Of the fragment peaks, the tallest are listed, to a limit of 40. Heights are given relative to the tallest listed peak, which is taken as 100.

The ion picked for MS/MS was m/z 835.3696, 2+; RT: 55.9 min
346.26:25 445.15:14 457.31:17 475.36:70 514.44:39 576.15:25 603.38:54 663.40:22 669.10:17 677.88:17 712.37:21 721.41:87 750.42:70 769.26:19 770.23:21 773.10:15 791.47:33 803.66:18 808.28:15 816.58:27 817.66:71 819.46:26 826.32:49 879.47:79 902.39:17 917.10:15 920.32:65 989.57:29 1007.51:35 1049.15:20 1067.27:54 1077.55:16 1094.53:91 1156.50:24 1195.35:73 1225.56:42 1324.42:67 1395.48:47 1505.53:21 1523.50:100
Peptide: DISEMSQEFQEAQK
Posterior probability: 0.99
Modifications: none
Elemental formula: C69H108N18O28S
Calculated monoisotopic mass: 1668.7301 Da
Order not shown by the fragments: D1-I2
Fragment annotation: {"346.26": "y3", "445.15": "b4", "457.31": "y4-H2O", "475.36": "y4", "576.15": "b5", "603.38": "y5", "663.40": "b6", "669.10": "y11-H2O++", "677.88": "y11++", "712.37": "y12-H2O++", "721.41": "y12++", "750.42": "y6", "791.47": "b7", "826.32": "prec-H2O++", "879.47": "y7", "902.39": "b8-H2O", "920.32": "b8", "989.57": "y8-H2O", "1007.51": "y8", "1067.27": "b9", "1077.55": "y9-NH3", "1094.53": "y9", "1195.35": "b10", "1225.56": "y10", "1324.42": "b11", "1395.48": "b12", "1505.53": "b13-H2O", "1523.50": "b13"}

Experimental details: Source species: Magallana gigas. The sample: material: gill mitochondria. Proteins were cut into peptides with trypsin. Fragmentation was done with CID. The fragment scans are low resolution (about ±0.5 m/z).